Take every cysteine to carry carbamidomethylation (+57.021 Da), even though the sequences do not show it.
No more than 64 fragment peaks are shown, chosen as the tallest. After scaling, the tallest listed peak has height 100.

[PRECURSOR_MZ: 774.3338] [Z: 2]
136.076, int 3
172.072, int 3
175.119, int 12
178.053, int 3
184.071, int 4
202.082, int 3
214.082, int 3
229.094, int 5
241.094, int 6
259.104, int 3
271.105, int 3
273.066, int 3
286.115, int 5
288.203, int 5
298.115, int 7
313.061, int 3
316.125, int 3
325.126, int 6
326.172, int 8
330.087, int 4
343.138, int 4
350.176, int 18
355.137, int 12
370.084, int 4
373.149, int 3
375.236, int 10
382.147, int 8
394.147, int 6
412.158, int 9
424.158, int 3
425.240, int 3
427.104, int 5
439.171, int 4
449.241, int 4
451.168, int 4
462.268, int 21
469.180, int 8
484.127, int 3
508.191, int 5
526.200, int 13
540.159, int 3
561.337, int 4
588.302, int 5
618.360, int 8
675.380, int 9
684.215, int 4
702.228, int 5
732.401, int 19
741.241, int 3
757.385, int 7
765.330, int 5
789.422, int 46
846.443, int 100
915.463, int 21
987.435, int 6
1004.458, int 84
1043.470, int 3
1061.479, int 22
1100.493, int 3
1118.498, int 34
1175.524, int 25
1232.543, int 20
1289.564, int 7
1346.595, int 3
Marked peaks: 172.072 is internal GGG, 184.071 is b3-H2O+, 202.082 is b3+, 229.094 is internal GGGG, 241.094 is b4-H2O+, 259.104 is b4+, 298.115 is b5-H2O+, 316.125 is b5+, 355.137 is b6-H2O+, 373.149 is b6+, 412.158 is b7-H2O+, 469.180 is b8-H2O+, 526.200 is b9-H2O+, 765.330 is p-H2O++, 987.435 is y10-NH3+, 1004.458 is y10+, 1043.470 is y11-H2O+, 1061.479 is y11+, 1100.493 is y12-H2O+, 1118.498 is y12+, 1175.524 is y13+, 1232.543 is y14+, 1289.564 is y15+, 1346.595 is y16+
Matches:
1. SGGGGGGGGSWGGRSNSGP, probable, 90%
Mods: none
Precursor mass error: +1.4 ppm
Explained intensity: 43%
Cleavages seen: 7 of 18
Protein: Heterogeneous nuclear ribonucleoprotein A0 (Hnrnpa0, Q9CX86)
Position in protein: 273-291
Taxon: Mus musculus
Order not shown by the fragments: S1-G3, S10-P19

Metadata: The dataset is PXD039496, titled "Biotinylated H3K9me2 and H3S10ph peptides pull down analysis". The analysed material came from Mus musculus. The sample: strain: EGFP-SSC cell line; material: spermatogonial stem cell lysate; time: 48 h differentiation co-culture; extract: biotin-streptavidin peptide pull-down, on-bead digest. Cleavage enzyme: trypsin. For these measurements the instrument was Orbitrap Fusion Lumos. Charge deconvolution was applied to those fragments whose charge was readable.